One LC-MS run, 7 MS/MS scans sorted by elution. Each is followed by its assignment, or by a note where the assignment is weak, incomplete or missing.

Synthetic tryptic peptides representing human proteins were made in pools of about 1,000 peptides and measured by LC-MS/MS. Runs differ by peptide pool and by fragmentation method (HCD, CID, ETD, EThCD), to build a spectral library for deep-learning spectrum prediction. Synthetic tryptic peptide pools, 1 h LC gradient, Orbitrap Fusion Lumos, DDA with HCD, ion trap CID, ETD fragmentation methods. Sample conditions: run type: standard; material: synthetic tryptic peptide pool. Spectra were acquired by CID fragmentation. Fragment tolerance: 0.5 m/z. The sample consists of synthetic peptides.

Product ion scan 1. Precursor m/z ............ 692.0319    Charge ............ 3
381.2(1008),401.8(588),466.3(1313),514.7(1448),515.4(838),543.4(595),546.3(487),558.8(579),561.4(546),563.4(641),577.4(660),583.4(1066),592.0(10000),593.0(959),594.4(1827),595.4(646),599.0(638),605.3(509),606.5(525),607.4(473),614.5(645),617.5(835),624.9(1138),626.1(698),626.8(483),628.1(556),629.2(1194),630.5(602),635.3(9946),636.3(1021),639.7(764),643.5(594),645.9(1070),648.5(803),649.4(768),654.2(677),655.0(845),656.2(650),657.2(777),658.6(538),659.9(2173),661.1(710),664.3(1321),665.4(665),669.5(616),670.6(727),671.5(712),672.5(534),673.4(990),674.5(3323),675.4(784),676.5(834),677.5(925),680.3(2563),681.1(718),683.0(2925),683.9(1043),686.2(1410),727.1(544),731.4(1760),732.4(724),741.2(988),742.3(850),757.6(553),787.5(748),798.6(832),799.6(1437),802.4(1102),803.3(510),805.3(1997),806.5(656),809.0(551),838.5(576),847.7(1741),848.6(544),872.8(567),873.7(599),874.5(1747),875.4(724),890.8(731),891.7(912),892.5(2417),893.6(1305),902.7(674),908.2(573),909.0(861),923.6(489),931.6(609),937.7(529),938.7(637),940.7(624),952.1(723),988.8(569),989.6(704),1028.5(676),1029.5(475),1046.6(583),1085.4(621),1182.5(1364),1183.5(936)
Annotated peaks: 592.0 [y11^2+], 635.3 [y12^2+], 674.5 [b7-H2O], 892.5 [b9], 659.9 [y19^3+], 805.3 [b8 or b16^2+], 594.4 [y5], 731.4 [y6], 874.5 [b9-H2O], 847.7 [y16^2+], 514.7 [y9^2+ or b11-H2O^2+], 686.2 [precursor-H2O^3+], 1182.5 [y11], 466.3 [y4], 893.6 [b9 isotope], 802.4 [y7], 381.2 [b4], 741.2 [b15^2+], 1183.5 [y11 isotope], 675.4 [b7-H2O isotope], 732.4 [y6 isotope], 875.4 [b9-H2O isotope], 989.6 [b10], 595.4 [y5 isotope], 1085.4 [y10], 1046.6 [b11], 803.3 [y7 isotope]
Sequence: PPVSPLTLSPGPEAHQGFSR
How sure: 99%
Molecular formula: C93H144N26O28; Share of listed intensity explained: 48%; Cleavage: one end was not made by the enzyme; Order not shown by the fragments: P2-S4, P5-L8, P12-E13, G17-R20

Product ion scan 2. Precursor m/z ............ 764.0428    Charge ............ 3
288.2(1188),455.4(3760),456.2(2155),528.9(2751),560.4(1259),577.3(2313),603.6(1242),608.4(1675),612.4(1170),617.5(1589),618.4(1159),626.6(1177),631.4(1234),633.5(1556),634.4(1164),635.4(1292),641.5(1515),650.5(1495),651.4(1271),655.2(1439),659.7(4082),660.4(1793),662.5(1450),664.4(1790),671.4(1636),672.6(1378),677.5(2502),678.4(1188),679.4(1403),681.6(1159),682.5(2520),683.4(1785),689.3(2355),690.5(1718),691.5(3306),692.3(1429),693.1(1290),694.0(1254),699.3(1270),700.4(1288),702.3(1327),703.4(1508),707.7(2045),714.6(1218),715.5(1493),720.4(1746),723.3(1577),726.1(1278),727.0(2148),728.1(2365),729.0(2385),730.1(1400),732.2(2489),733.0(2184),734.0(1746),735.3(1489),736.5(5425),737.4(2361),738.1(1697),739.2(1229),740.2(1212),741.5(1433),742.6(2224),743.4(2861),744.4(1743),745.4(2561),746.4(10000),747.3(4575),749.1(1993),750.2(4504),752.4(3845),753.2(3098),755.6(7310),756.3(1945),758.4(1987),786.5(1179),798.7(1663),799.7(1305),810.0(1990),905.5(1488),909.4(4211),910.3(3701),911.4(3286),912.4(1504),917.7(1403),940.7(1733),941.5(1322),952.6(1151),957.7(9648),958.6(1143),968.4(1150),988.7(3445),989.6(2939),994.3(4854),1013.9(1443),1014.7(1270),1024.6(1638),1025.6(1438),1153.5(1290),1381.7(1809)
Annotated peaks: none
Sequence: no reliable match

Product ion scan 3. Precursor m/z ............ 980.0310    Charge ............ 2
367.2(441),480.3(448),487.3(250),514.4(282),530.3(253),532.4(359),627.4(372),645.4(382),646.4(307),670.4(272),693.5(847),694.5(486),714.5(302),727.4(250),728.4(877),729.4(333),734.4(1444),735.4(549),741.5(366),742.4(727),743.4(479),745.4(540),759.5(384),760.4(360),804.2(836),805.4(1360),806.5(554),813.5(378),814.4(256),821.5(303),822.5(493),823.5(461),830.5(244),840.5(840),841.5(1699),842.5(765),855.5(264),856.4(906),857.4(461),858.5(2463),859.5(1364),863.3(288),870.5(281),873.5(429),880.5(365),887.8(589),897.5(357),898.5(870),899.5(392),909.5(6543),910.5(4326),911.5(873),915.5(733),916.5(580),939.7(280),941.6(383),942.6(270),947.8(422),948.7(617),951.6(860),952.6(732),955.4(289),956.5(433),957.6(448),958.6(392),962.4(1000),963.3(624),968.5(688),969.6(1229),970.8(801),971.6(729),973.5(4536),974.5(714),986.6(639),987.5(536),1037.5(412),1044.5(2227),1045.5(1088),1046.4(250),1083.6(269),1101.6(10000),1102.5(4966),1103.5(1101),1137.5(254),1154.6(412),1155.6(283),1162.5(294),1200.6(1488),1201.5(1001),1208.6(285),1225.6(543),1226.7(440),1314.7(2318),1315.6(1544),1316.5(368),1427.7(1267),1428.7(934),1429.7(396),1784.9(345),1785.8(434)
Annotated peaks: 1101.6 [y12], 1102.5 [y12 isotope], 973.5 [y10], 858.5 [b8], 1314.7 [y14], 1044.5 [y11], 841.5 [b8-NH3], 1315.6 [y14 isotope], 1200.6 [y13], 734.4 [y7], 859.5 [b8 isotope], 805.4 [y8], 1427.7 [y15], 969.6 [b10-NH3], 1045.5 [y11 isotope], 1201.5 [y13 isotope], 1428.7 [y15 isotope], 898.5 [b9-NH3], 840.5 [b8-H2O], 842.5 [b8-NH3 isotope], 915.5 [b9], 742.4 [b7-NH3], 974.5 [y10 isotope], 968.5 [b10-H2O], 986.6 [b10], 735.4 [y7 isotope], 1225.6 [b13], 1226.7 [b13 isotope], 1785.8 [b19 isotope], 956.5 [y10-NH3], 1154.6 [b12], 1429.7 [b15], 899.5 [b9-NH3 isotope], 759.5 [b7], 645.4 [b6], 627.4 [b6-H2O], 741.5 [b7-H2O], 532.4 [b5], 897.5 [b9-H2O], 1784.9 [b19], 955.4 [y10-H2O], 1208.6 [b13-NH3], 1155.6 [b12 isotope], 514.4 [b5-H2O], 1083.6 [b11], 1137.5 [b12-NH3], 530.3 [y5], 487.3 [y10^2+], 830.5 [a8]
Sequence: FSLAILNVGAPAAGM[+15.9949]NAAVR
How sure: 99%
Molecular formula: C86H143N25O25S; Share of listed intensity explained: 61%; Cleavage: one end was not made by the enzyme; Order not shown by the fragments: F1-I5, G14-M15, N16-V19

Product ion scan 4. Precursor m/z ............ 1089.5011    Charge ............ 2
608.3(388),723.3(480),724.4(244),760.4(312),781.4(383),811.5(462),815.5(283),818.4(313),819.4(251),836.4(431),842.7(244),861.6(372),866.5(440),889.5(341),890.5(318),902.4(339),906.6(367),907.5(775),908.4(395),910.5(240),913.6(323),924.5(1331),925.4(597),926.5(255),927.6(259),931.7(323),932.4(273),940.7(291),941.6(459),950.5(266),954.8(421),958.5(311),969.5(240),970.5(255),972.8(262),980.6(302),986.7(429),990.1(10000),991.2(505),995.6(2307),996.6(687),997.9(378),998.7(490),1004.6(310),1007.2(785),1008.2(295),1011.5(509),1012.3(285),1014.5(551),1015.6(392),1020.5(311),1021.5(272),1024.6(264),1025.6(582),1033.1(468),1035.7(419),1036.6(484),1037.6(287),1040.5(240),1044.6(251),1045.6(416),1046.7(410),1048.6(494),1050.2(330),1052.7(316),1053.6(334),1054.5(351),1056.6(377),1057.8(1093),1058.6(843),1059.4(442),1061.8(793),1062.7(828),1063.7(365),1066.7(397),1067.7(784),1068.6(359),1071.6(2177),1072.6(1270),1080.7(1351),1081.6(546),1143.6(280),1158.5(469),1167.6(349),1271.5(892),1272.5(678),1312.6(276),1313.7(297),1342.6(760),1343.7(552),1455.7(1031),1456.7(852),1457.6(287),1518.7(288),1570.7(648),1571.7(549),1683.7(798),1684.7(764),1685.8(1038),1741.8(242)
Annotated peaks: 995.6 [y19^2+], 1080.7 [precursor-H2O^2+], 1455.7 [b14], 1271.5 [b12], 1456.7 [b14 isotope], 1683.7 [b16], 907.5 [y9], 1684.7 [b16 isotope], 1342.6 [b13], 1272.5 [b12 isotope], 1570.7 [b15], 1343.7 [b13 isotope], 1571.7 [b15 isotope], 1011.5 [b10], 723.3 [y7], 1158.5 [b11], 836.4 [y8], 908.4 [y9 isotope], 608.3 [y6], 1167.6 [y11], 818.4 [y8-H2O], 1020.5 [y10], 1012.3 [b10 isotope], 724.4 [y7 isotope]
Sequence: STPDGTEHGEFLALDLGGTNF
How sure: 99%
Molecular formula: C95H140N24O35; Share of listed intensity explained: 27%; Cleavage: one end was not made by the enzyme; Order not shown by the fragments: S1-T2, P3-E10, G17-F21

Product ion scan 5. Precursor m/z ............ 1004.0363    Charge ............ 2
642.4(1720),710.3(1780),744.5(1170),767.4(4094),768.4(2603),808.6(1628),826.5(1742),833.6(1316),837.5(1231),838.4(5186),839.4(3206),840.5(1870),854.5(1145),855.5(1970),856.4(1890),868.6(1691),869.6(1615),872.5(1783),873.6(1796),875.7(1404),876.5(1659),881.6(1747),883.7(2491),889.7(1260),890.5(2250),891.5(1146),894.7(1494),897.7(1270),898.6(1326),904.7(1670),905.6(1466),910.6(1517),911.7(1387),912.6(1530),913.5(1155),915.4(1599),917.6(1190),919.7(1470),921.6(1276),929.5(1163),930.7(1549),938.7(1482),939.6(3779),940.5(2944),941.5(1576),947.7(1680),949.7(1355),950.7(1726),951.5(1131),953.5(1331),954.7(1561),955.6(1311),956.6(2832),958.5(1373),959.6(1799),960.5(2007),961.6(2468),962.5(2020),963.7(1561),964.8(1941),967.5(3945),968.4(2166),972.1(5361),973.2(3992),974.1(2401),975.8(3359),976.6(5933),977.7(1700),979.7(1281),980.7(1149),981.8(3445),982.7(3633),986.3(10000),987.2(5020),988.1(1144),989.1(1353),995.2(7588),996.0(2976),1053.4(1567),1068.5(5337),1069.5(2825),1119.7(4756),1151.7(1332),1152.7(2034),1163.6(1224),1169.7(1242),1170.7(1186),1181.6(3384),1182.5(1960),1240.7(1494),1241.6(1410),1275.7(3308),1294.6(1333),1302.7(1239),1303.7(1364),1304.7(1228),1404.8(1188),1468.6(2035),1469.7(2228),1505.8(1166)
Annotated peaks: 995.2 [precursor-H2O^2+], 1068.5 [y10], 838.4 [y8], 767.4 [y7], 967.5 [y9], 939.6 [b9], 1181.6 [y11], 839.4 [y8 isotope], 1069.5 [y10 isotope], 768.4 [y7 isotope], 883.7 [y17^2+], 1469.7 [y14 isotope], 968.4 [y9 isotope], 1468.6 [y14], 1152.7 [b11-NH3], 1182.5 [y11 isotope], 710.3 [y6], 826.5 [b8], 808.6 [b8-H2O], 1240.7 [b12], 1241.6 [b12 isotope], 1294.6 [y12], 1151.7 [b11-H2O], 921.6 [b9-H2O], 1169.7 [b11], 1163.6 [y11-H2O]
Sequence: LQVVVSSLLTEAGFESAEK
How sure: 99%
Molecular formula: C89H147N21O31; Share of listed intensity explained: 32%; Cleavage: one end was not made by the enzyme; Order not shown by the fragments: L1-Q2, F14-K19

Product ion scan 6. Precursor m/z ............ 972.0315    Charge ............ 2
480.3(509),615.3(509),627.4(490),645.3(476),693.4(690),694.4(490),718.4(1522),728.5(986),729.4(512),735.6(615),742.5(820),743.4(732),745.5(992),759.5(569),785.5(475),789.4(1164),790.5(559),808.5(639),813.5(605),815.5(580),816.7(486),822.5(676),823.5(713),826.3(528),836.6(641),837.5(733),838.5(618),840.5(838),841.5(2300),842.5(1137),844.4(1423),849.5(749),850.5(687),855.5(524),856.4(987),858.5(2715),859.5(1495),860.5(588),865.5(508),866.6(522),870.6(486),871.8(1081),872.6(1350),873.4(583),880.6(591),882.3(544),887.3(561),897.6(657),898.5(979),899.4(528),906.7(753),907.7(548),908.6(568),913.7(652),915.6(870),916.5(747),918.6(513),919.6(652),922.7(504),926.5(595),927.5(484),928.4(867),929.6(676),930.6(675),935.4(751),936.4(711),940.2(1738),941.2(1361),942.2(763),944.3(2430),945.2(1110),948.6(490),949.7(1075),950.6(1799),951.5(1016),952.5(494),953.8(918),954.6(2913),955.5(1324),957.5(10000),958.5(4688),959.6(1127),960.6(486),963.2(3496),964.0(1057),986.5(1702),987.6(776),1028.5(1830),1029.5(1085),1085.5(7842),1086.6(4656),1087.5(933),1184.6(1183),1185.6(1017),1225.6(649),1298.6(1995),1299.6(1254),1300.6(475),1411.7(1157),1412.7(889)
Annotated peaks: 957.5 [y10], 1085.5 [y12], 958.5 [y10 isotope], 1086.6 [y12 isotope], 963.2 [precursor-H2O^2+], 858.5 [b8], 841.5 [b8-NH3], 1298.6 [y14], 1028.5 [y11], 986.5 [b10], 718.4 [y7], 859.5 [b8 isotope], 1299.6 [y14 isotope], 1184.6 [y13], 789.4 [y8], 1411.7 [y15], 842.5 [b8-NH3 isotope], 1029.5 [y11 isotope], 1185.6 [y13 isotope], 898.5 [b9-NH3 or y19^2+], 1412.7 [y15 isotope], 915.6 [b9], 840.5 [b8-H2O], 742.5 [b7-NH3], 987.6 [b10 isotope], 897.6 [b9-H2O], 1225.6 [b13], 759.5 [b7], 790.5 [y8 isotope], 627.4 [b6-H2O], 645.3 [b6]
Sequence: FSLAILNVGAPAAGMNAAVR
How sure: 99%
Molecular formula: C86H143N25O24S; Share of listed intensity explained: 52%; Cleavage: one end was not made by the enzyme; Order not shown by the fragments: F1-I5, P11-A12, G14-R20

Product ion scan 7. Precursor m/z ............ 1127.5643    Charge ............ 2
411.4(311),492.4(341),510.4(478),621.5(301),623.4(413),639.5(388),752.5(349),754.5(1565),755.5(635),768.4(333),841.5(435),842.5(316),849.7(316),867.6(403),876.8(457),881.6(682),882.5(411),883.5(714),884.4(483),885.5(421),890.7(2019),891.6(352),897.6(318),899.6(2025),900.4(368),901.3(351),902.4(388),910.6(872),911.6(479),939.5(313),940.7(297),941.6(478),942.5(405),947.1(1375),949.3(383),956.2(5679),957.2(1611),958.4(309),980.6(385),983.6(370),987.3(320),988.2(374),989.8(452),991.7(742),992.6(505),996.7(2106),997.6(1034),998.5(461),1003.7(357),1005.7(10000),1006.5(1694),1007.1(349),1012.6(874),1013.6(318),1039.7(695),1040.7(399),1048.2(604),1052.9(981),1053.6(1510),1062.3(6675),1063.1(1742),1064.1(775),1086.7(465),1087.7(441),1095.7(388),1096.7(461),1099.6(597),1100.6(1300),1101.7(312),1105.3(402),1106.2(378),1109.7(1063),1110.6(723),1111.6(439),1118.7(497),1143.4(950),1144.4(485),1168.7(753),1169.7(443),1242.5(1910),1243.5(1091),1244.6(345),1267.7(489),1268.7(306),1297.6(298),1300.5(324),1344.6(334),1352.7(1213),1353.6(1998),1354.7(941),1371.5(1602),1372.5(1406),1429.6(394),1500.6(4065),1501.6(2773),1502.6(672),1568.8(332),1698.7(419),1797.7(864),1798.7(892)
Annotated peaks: 1005.7 [b18^2+], 1062.3 [b19^2+], 956.2 [b17^2+], 1500.6 [b13], 1501.6 [b13 isotope], 899.6 [b16^2+], 1353.6 [b12-H2O], 1242.5 [b11], 1371.5 [b12], 754.5 [y7], 1372.5 [b12 isotope], 947.1 [b17-H2O^2+], 1243.5 [b11 isotope], 1143.4 [b10], 1354.7 [b12-H2O isotope], 1798.7 [b16 isotope], 1012.6 [y9], 1797.7 [b16], 883.5 [y8], 755.5 [y7 isotope], 1118.7 [precursor-H2O^2+], 1144.4 [b10 isotope], 884.4 [y8 isotope], 1698.7 [b15], 639.5 [y6-H2O], 1013.6 [y9 isotope], 939.5 [b9-H2O]
Sequence: AGPSEDREDWVEEPTVLVLL
How sure: 99%
Molecular formula: C100H156N24O35; Share of listed intensity explained: 54%; Cleavage: one end was not made by the enzyme; Order not shown by the fragments: A1-W10, P14-T15